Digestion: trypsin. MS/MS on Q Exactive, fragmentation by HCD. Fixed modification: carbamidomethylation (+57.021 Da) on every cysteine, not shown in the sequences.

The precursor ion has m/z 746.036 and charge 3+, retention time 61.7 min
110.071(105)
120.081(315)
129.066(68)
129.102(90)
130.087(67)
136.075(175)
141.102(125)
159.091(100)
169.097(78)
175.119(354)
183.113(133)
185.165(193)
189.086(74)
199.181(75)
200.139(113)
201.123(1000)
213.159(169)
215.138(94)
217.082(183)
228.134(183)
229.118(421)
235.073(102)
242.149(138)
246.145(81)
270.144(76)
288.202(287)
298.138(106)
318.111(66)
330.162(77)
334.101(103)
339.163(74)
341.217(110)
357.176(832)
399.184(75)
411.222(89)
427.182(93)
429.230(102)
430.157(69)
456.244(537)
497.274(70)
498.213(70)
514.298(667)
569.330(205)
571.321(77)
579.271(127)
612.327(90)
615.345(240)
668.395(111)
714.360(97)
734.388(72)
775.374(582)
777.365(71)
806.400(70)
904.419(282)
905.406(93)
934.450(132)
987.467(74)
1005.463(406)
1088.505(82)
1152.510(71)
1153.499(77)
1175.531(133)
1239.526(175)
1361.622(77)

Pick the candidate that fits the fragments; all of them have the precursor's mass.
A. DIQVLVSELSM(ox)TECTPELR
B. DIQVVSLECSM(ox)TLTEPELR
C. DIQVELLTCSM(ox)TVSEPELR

DIQVLVSELSM(ox)TECTPELR (A).

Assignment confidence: almost certain
Fragment matches:
ion	m/z
y1	175.119
int(VL-CO)	185.165
int(SE-CO)	189.086
int(QV-CO)	200.139
a2	201.123
int(VL)	213.159
int(SE)	217.082
int(QV)	228.134
b2	229.118
int(SM(ox))	235.073
int(IQ)	242.149
y2	288.202
b3-H2O	339.163
int(IQV)	341.217
b3	357.176
int(LVSE)	429.230
b4	456.244
y4-NH3	497.274
y4	514.298
b5	569.330
y5	615.345
b6	668.395
y6	775.374
y7	904.419
y8	1005.463
y9-CH4SO	1088.505
y9	1152.510
y10-CH4SO	1175.531
y10	1239.526